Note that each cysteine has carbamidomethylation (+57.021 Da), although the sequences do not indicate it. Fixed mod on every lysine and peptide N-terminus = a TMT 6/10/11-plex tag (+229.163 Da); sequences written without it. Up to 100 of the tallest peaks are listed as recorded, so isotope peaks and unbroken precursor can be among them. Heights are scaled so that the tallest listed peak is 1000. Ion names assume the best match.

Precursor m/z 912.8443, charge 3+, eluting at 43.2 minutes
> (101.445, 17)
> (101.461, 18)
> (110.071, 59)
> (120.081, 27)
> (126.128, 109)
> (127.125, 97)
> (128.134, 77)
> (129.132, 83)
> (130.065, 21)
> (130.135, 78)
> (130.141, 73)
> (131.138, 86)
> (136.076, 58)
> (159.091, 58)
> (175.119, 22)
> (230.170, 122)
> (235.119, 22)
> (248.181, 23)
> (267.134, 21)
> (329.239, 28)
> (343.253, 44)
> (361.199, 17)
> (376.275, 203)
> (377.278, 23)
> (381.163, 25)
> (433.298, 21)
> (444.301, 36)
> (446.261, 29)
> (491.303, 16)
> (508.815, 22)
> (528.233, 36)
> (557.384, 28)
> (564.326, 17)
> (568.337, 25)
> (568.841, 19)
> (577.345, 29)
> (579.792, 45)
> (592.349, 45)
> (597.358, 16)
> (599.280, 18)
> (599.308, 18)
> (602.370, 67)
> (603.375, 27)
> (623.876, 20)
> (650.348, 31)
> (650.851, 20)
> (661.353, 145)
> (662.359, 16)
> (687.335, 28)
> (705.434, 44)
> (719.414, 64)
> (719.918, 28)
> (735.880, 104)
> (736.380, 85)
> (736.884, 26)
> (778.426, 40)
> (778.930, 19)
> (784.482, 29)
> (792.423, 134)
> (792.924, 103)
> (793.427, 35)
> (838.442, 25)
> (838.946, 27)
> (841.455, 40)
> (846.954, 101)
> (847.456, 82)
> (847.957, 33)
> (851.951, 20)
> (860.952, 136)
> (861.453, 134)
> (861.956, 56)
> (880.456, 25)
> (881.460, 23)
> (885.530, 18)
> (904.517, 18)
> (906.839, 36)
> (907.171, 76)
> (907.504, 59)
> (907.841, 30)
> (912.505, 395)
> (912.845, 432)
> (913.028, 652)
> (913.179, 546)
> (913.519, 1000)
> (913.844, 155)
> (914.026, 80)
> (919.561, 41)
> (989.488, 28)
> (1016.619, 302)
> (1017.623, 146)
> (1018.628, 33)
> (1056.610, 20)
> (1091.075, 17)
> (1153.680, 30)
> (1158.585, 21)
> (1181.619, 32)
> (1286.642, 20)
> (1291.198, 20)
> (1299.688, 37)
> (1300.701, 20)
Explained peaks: 376.275 = y1+ +K | 491.303 = y2+ +D | 592.349 = y3+ +T | 705.434 = y4+ +L | 1016.619 = y7+ +PTI | 508.815 = y7++ | 1153.680 = y8+ +H | 577.345 = y8++ | 719.414 = y11++ +GNL | 343.253 = b1+ +L | 444.301 = b2+ +T | 557.384 = b3+ +I | 1056.610 = b8+ | 564.326 = b9++ +A | 1299.688 = b11+ +GD | 650.348 = b11++ | 735.880 = b13++ +GN | 792.423 = b14++ +L | 860.952 = b15++ +H | 568.337 = y8-H2O++ | 851.951 = b15-H2O++ | 906.839 = p-H2O+++ | 907.171 = p-NH3+++ | 912.845 = p+++ | 235.119 = internal-HP | 110.071 = H immonium | 120.081 = F immonium | 230.170 = tag ion | 126.128 = reporter ion | 127.125 = reporter ion | 128.134 = reporter ion | 129.132 = reporter ion | 130.135 = reporter ion | 130.141 = reporter ion | 131.138 = reporter ion | 377.278 = y1+ isotope | 568.841 = y8-H2O++ isotope | 650.851 = b11++ isotope | 719.918 = y11++ isotope | 736.380 = b13++ isotope | 736.884 = b13++ 2nd isotope | 792.924 = b14++ isotope | 793.427 = b14++ 2nd isotope | 861.453 = b15++ isotope | 861.956 = b15++ 2nd isotope | 907.504 = p-NH3+++ isotope | 907.841 = p-NH3+++ 2nd isotope | 913.179 = p+++ isotope | 913.519 = p+++ 2nd isotope | 1017.623 = y7+ isotope | 1018.628 = y7+ 2nd isotope | 1300.701 = b11+ isotope
Peptide candidates:
  LTIGTFGHAGDGNLHPTILTDK: very high, 99%
Molecular formula: C117[13C]8H200N30[15N]2O36
Monoisotopic mass: 2735.5012 Da
Matched intensity: 65%
Bond coverage: 13 of 21
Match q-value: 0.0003
Protein match: FAD-binding protein (DQK91_10490, A0A6P1ZFW2)
Position in protein: 365-386
Organism: Oceanidesulfovibrio marinus
Neutral mass: 2735.511 Da
Order taken from the database: G4-H8, G10-D11, G12-N13, P16-I18

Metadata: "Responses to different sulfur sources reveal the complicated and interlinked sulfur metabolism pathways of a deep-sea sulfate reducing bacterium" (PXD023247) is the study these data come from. Biological source: Oceanidesulfovibrio marinus. Sample conditions: run type: fraction series; strain: CS1; material: cells. Digestion was done with trypsin. Spectra were recorded on Q Exactive Plus using HCD fragmentation.